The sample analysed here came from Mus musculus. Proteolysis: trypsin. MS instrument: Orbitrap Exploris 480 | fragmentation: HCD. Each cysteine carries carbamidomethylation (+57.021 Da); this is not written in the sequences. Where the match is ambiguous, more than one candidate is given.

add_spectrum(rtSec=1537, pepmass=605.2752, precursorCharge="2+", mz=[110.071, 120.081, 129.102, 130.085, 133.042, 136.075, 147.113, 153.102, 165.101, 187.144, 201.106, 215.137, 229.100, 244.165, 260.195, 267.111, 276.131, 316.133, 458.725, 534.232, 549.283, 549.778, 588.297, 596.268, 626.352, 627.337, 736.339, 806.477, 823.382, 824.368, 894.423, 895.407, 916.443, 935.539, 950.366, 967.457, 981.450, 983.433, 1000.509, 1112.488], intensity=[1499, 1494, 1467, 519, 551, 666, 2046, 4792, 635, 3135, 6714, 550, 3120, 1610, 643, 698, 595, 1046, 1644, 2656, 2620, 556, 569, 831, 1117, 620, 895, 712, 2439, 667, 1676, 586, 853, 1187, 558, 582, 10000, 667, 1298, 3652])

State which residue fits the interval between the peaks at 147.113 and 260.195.
Subtraction gives 113.082, which matches the residue mass of leucine or isoleucine (L/I) (113.084).

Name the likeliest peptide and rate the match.
PMSASMCNAIK (confident, 99%)

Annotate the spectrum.
y_9+ 981.450; a_2+ 201.106; y_10+ 1112.488; b_2+ 229.100; y_7+ 823.382; y_1+ 147.113; y_8+ 894.423; y_1-H2O+ 129.102; b_3+ 316.133; y_6+ 736.339; precursor-H2O++ 596.268; y_2+ 260.195; b_9+ 950.366; imm(C(cam)) 133.042; y_1-NH3+ 130.085

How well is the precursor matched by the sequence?
m/z (calc) = 605.2749; error = +0.5 ppm.

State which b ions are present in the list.
b2, b3 and b9.